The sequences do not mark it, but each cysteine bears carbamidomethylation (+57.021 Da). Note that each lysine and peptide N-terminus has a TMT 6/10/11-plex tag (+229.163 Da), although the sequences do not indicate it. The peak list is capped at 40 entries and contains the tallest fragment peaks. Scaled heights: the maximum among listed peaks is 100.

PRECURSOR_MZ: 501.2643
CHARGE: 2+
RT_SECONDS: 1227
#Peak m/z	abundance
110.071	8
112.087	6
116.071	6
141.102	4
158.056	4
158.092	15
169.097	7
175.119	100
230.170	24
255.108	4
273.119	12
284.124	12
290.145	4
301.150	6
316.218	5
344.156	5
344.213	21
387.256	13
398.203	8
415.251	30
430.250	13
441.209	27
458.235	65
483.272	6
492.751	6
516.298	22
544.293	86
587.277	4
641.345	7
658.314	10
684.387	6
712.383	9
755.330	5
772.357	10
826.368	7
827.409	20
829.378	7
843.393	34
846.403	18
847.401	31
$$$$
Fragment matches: 175.12 y1 | 290.15 y2 | 458.24 y4 | 587.28 y5 | 658.31 y6 | 344.21 b1 | 415.25 b2 | 544.29 b3 | 641.35 b4 | 712.38 b5 | 827.41 b6 | 158.09 y1-NH3 | 273.12 y2-NH3 | 344.16 y3-NH3 | 441.21 y4-NH3 | 316.22 a1 | 387.26 a2 | 516.30 a3 | 684.39 a5 | 492.75 p-NH3(2+) | 141.10 PA-CO internal | 169.10 PA internal | 284.12 PAD internal | 112.09 immonium R-NH3 | 230.17 intact tag
Peptide candidates:
* NAEPADR (99%)
Elemental formula: C38[13C]4H69N12[15N]O15
Intensity explained: 76%
Backbone bonds with an ion: 6 of 6
Protein match: UDP-N-acetylhexosamine pyrophosphorylase-like protein 1 (UAP1L1, Q3KQV9)
Neutral mass: 1000.514 Da

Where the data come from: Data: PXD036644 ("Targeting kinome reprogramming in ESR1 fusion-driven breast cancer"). Organisms in this study: Homo sapiens and Mus musculus. Sample conditions: material: patient-derived xenograft tumor; clinical group: ER-positive breast cancer; fraction: 04. Digest: trypsin. Note that the data were acquired on LTQ Orbitrap with HCD fragmentation.